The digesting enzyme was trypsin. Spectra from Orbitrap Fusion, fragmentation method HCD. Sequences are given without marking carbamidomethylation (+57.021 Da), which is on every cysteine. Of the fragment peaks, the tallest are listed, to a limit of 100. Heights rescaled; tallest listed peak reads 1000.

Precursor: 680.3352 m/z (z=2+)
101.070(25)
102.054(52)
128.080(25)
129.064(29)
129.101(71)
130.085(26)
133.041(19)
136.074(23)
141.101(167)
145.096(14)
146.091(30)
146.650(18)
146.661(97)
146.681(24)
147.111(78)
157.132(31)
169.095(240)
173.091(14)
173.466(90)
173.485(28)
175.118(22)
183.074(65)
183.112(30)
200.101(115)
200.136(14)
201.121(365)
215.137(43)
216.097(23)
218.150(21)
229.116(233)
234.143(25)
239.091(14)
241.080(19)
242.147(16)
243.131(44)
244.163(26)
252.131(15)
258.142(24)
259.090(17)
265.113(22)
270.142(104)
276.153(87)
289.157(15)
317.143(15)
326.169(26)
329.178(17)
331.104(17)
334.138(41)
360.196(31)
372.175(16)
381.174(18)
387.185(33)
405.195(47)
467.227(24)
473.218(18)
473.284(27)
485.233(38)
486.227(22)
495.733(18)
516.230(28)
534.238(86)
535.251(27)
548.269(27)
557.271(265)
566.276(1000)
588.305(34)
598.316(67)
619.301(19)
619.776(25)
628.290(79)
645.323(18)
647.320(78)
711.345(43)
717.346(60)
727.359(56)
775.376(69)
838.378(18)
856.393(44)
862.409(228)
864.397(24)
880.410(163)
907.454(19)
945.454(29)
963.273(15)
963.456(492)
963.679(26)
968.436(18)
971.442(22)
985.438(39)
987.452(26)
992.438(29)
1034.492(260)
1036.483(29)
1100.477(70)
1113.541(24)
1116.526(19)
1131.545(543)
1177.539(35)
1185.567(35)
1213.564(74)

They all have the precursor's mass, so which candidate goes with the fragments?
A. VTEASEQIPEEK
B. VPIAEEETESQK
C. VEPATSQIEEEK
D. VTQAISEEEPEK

VEPATSQIEEEK, listed as C.

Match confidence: confident, 99%
Annotated peaks:
  101.070 Q immonium
  102.054 E immonium
  129.101 y1-H2O
  130.085 y1-NH3
  141.101 PA-CO internal
  145.096 AT-CO internal
  147.111 y1
  169.095 PA internal
  173.091 AT internal
  201.121 a2
  215.137 IE-CO internal
  216.097 SQ internal
  229.116 b2
  241.080 EE-H2O internal
  242.147 QI internal
  243.131 IE internal
  252.131 PAT-H2O internal
  258.142 y2-H2O
  259.090 EE internal
  270.142 PAT internal
  276.153 y2
  317.143 TSQ internal
  326.169 b3
  329.178 SQI internal
  372.175 IEE internal
  387.185 y3-H2O
  405.195 y3
  485.233 PATSQ internal
  516.230 y4-H2O
  534.238 y4
  557.271 y10-H2O^2+
  566.276 y10^2+
  598.316 PATSQI internal
  647.320 y5
  775.376 y6
  862.409 y7
  945.454 y8-H2O
  963.456 y8
  1034.492 y9
  1113.541 y10-H2O
  1131.545 y10